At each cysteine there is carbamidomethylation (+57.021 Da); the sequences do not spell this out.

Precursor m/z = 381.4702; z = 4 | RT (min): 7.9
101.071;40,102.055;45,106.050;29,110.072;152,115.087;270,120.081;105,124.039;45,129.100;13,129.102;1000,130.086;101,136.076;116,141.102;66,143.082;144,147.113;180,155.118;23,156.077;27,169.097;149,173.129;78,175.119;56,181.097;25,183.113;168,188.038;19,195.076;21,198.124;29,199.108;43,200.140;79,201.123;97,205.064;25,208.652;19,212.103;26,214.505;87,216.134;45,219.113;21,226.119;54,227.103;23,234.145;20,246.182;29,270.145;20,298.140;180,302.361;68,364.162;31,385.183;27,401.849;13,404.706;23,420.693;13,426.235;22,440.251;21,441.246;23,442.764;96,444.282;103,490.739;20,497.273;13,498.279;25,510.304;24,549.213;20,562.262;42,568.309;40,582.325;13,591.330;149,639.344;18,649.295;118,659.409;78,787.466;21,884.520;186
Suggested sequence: AAAKPAEPQSKPTVK
Confidence: almost certain, 99%
PTMs: none; Chemical formula: C67H115N19O21; Theoretical neutral mass: 1521.8515 Da; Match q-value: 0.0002; Source protein: UPF0422 protein lpg2959 (lpg2959, Q5ZRC3); Protein positions: 64-78; Precursor neutral mass: 1521.852 Da
Annotation: [(101.071, "immonium Q"), (102.055, "immonium E"), (115.087, "a2"), (129.102, "y1-H2O"), (130.086, "y1-NH3"), (143.082, "b2"), (147.113, "y1"), (246.182, "y2"), (298.140, "internal-PAE"), (426.235, "internal-KPAE"), (441.246, "internal-PQSK"), (442.764, "y8++"), (444.282, "y4"), (498.279, "y9-H2O++"), (510.304, "b6"), (582.325, "y11-H2O++"), (591.330, "y11++"), (639.344, "b7"), (659.409, "y6"), (787.466, "y7"), (884.520, "y8")]

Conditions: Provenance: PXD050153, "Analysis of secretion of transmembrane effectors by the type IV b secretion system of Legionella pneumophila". The sample originates from Legionella pneumophila. Sucrose gradient membrane fractionation into 12 fractions, optional 8 M urea extraction, SDS-PAGE, in-gel trypsin/chymotrypsin digestion; Easy-nLC 1200 reversed phase 57 or 87 min gradient, Q Exactive HF data-dependent HCD. Digestion: trypsin. Ion dissociation was performed by HCD.